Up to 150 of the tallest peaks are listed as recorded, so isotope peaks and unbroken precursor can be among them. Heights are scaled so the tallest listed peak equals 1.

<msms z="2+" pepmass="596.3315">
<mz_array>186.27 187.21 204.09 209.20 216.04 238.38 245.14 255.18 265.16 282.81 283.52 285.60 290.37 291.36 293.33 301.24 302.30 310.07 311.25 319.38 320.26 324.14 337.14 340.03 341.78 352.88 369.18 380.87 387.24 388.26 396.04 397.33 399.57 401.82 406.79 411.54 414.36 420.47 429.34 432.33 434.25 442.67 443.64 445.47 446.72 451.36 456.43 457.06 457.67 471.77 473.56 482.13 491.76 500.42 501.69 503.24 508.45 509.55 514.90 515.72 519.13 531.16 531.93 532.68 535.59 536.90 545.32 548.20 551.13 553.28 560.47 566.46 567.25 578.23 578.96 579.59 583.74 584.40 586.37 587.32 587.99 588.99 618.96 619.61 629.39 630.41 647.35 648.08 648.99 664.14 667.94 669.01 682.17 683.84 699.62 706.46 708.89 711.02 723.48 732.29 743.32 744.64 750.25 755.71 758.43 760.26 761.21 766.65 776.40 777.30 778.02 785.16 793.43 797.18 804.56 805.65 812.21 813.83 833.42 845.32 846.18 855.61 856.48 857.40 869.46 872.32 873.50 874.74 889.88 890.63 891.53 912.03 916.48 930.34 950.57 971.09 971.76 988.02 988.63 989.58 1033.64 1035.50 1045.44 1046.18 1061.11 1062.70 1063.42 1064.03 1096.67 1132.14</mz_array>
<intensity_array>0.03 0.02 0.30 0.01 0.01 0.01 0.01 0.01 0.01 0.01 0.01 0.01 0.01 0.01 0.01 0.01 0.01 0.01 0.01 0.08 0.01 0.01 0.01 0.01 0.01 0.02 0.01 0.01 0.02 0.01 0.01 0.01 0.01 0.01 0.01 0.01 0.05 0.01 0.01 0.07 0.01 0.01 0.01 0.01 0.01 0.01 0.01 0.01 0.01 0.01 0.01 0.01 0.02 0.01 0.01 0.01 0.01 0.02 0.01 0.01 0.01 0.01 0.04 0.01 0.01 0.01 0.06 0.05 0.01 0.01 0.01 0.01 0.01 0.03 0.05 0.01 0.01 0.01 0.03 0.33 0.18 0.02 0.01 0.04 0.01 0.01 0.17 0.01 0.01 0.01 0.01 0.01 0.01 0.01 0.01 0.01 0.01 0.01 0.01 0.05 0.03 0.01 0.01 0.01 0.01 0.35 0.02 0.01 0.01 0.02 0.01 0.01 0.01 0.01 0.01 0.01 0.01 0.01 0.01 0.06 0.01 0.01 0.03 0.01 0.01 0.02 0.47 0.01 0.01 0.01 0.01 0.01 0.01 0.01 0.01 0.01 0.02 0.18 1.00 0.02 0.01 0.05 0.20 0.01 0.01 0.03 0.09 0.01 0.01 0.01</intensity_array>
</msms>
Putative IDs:
* RYNNVLLDGK (secure)
Molecular formula: C52H86N16O16
Monoisotopic mass: 1190.6408 Da
Explained intensity: 65%
Bond coverage: 8 of 9
Residues the ladder does not order: none
Annotation:
- y2, 204.09
- y3, 319.38
- y4-H2O, 414.36
- y4, 432.33
- y5, 545.32
- b4, 548.20
- p-H2O++, 587.32
- b5, 647.35
- b6-NH3, 743.32
- b6, 760.26
- b6 13C, 761.21
- b7-NH3, 856.48
- b7-NH3 13C, 857.40
- y8, 872.32
- b7, 873.50
- b8, 988.63
- b8 13C, 989.58
- y9, 1035.50
- b9, 1045.44

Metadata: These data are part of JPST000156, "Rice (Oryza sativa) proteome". Derived from Oryza sativa. Conditions of this sample: material: undifferentiated cultured cells; extract: tryptic digest; fraction: IEF fraction 5. Peptides were produced with trypsin as the protease. MS used: LTQ Orbitrap. Low-resolution MS/MS; allow 0.5 m/z on fragment masses.